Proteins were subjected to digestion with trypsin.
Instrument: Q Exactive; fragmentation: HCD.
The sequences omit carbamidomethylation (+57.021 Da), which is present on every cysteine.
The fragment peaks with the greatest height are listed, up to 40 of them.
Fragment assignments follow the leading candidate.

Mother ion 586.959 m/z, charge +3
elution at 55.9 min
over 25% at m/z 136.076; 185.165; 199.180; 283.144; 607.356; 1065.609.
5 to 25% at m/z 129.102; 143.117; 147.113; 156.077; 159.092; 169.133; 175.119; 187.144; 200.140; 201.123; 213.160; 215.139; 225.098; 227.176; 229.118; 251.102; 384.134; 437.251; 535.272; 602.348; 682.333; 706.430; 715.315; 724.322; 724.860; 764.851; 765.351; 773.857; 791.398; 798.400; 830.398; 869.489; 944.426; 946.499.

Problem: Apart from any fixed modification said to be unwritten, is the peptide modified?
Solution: Nope.

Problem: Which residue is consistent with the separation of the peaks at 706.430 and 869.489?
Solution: A gap of 163.059 fits tyrosine (Y), residue mass 163.063.

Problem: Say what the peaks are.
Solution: imm. Y = 136.076 | y9 = 1065.609 | a2 = 283.144 | y5 = 607.356 | int. MDH = 384.134 | y7 = 869.489 | y1 = 175.119 | y6 = 706.430 | y13²⁺ = 798.400 | y3 = 437.251

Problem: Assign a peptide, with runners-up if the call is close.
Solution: YFMDHPVYVGLYVR [99%]

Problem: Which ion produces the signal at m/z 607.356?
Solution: The annotation at m/z 607.356 is y5, which stands for the last 5 residues (GLYVR), charge 1+.

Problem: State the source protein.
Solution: Glucose-methanol-choline oxidoreductase N-terminal domain-containing protein (PSYICH_LOCUS1777, A0A9P0CJ19), residues 303 to 316.

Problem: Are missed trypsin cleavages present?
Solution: No missed sites.

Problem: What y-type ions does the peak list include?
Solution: y1, y3, y5, y6, y7, y9 and y13.